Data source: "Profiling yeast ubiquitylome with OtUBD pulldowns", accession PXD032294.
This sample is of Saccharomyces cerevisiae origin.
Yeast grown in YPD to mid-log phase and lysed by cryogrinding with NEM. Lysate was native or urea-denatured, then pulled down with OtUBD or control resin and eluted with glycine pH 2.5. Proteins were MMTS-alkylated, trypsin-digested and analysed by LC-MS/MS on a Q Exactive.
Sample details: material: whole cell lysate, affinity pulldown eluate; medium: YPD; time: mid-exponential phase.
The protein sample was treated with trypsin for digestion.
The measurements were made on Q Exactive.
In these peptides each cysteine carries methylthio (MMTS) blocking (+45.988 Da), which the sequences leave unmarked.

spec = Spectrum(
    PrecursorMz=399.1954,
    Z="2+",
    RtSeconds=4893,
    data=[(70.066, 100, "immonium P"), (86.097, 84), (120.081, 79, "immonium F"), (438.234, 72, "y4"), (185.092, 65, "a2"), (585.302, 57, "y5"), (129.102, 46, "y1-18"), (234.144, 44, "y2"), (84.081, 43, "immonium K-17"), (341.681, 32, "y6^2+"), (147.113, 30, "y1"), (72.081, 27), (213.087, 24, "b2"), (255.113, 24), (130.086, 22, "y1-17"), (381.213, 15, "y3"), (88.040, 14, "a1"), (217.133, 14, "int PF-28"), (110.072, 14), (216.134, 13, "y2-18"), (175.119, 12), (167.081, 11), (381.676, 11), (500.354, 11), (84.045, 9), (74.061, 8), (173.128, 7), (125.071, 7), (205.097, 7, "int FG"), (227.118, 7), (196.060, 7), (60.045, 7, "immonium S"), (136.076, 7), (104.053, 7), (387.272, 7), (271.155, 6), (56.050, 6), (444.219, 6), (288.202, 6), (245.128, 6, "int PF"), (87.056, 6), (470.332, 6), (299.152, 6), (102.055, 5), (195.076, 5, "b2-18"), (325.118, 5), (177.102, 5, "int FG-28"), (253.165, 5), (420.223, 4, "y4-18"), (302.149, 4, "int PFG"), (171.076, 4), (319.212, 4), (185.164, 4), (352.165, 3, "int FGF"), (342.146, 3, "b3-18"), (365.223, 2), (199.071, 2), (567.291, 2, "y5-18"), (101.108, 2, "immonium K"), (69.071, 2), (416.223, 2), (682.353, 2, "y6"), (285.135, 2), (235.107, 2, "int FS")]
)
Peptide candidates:
1. DPFGFSK (secure)
Modifications: none
Elemental formula: C38H52N8O11
Calculated monoisotopic mass: 796.3756 Da
Intensity explained: 68%
Cleavages seen: 6 of 6
From protein: Uncharacterized protein RSN1 (RSN1, Q03516)
Residues: 874-880
Order taken from the database: none